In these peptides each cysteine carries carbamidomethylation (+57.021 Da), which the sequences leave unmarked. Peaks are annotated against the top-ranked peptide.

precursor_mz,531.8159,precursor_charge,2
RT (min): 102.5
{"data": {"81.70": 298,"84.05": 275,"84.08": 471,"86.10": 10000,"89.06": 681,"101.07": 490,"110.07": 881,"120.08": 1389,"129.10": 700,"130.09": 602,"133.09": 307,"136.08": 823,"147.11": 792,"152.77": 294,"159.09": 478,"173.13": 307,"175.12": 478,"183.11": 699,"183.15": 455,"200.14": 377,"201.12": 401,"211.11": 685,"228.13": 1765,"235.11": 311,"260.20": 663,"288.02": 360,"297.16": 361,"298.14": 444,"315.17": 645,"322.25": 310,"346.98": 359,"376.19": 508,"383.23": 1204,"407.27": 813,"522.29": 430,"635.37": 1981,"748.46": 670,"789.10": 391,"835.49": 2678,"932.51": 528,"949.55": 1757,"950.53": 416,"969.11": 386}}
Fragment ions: 147.11 = y1 | 260.20 = y2 | 407.27 = y3 | 522.29 = y4 | 635.37 = y5 | 748.46 = y6 | 835.49 = y7 | 949.55 = y8 | 228.13 = b2 | 315.17 = b3 | 129.10 = y1-H2O | 130.09 = y1-NH3 | 932.51 = y8-NH3 | 211.11 = b2-NH3 | 297.16 = b3-H2O | 298.14 = b3-NH3 | 200.14 = a2 | 173.13 = SI-CO internal | 183.11 = SI-H2O internal | 201.12 = SI internal | 376.19 = IDF internal | 84.08 = K-NH3 immonium | 86.10 = L/I immonium | 120.08 = F immonium
Peptide call: INSIIDFIK
Chance of being right: 99%
Molecular formula: C50H83N11O14; Theoretical neutral mass: 1061.6121 Da; Precursor error: +4.8 ppm; Explained intensity: 76%; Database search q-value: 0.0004; Protein's organism: Saccharomyces cerevisiae; Measured neutral mass: 1061.617 Da

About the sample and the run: Organism(s): Saccharomyces cerevisiae. Sample details: treatment: anti-FLAG pull-down (bait Xrn1-FLAG); extract: SDS-PAGE in-gel tryptic digest. The proteins were cleaved with trypsin. Acquired on Q Exactive with HCD.